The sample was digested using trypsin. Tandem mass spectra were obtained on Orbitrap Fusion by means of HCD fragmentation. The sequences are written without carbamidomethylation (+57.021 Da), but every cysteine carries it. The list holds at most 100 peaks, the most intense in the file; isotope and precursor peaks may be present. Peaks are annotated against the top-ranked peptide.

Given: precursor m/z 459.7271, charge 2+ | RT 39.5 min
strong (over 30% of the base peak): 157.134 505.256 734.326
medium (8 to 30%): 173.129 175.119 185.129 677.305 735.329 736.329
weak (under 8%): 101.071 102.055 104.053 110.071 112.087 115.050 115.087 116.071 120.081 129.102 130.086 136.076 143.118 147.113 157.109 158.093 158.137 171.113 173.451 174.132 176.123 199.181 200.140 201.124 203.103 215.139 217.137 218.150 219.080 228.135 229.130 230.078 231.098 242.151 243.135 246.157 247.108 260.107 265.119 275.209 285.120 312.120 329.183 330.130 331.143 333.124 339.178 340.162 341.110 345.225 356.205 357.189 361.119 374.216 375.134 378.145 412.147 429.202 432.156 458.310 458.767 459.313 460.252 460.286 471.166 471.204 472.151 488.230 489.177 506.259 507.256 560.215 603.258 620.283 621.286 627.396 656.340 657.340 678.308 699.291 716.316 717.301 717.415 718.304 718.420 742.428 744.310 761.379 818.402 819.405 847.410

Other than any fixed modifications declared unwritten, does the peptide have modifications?
No, none.

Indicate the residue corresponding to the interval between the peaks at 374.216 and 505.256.
Spacing 131.040 -> methionine (M), residue mass 131.040.

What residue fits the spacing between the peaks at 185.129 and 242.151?
The gap amounts to 57.022; the matching residue is glycine (G) at residue mass 57.021.

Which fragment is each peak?
| m/z | ion |
|---|---|
| 101.071 | imm. Q |
| 104.053 | imm. M |
| 112.087 | imm. R-17 |
| 115.050 | internal-GG |
| 143.118 | internal-LG-28 |
| 157.109 | y1-18 |
| 157.134 | a2 |
| 158.093 | y1-17 |
| 158.137 | a2 M+1 |
| 171.113 | internal-LG |
| 175.119 | y1 |
| 176.123 | y1 M+1 |
| 185.129 | b2 |
| 228.135 | internal-LGG |
| 229.130 | y2-17 |
| 230.078 | internal-GGD |
| 242.151 | b3 |
| 246.157 | y2 |
| 260.107 | internal-MQ |
| 331.143 | internal-MQA |
| 356.205 | y3-18 |
| 357.189 | y3-17 |
| 361.119 | internal-GGDM |
| 374.216 | y3 |
| 375.134 | internal-DMQ |
| 432.156 | internal-GDMQ |
| 488.230 | y4-17 |
| 505.256 | y4 |
| 506.259 | y4 M+1 |
| 603.258 | y5-17 |
| 620.283 | y5 |
| 621.286 | y5 M+1 |
| 677.305 | y6 |
| 678.308 | y6 M+1 |
| 716.316 | y7-18 |
| 717.301 | y7-17 |
| 718.304 | y7-17 M+1 |
| 734.326 | y7 |
| 735.329 | y7 M+1 |
| 736.329 | y7 M+2 |
| 847.410 | y8 |

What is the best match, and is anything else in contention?
ALGGDMQAR 0.99